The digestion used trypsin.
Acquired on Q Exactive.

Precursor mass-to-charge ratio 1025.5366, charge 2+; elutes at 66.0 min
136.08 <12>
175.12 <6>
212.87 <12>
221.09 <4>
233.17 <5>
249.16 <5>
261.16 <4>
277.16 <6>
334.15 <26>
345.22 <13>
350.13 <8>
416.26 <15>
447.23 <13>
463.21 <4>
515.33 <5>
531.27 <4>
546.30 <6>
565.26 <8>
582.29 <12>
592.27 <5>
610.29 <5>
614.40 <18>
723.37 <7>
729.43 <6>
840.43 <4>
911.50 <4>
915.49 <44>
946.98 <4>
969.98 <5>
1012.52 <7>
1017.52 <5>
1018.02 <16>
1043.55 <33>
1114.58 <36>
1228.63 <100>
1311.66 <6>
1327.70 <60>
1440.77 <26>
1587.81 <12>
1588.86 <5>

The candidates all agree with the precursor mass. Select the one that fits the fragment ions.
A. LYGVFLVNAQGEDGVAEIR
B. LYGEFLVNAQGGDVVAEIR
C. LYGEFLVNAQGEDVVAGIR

Final answer: C, LYGEFLVNAQGEDVVAGIR. How many b and y ions does each candidate match? 2 for A, 11 for B and 16 for C.

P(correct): 0.99
Explained peaks: y1 +R (175.12); y3 +GI (345.22); y4 +A (416.26); y5 +V (515.33); y6 +V (614.40); y7 +D (729.43); y9 +GE (915.49); y10 +Q (1043.55); y11 +A (1114.58); y12 +N (1228.63); y13 +V (1327.70); y14 +L (1440.77); b2 +LY (277.16); b4 +GE (463.21); b5 +F (610.29); b6 +L (723.37); b5-H2O (592.27); a2 (249.16); a5 (582.29); int YG (221.09); int FL-CO (233.17); int FL (261.16); int YGE (350.13); int GEFL (447.23); immonium Y (136.08)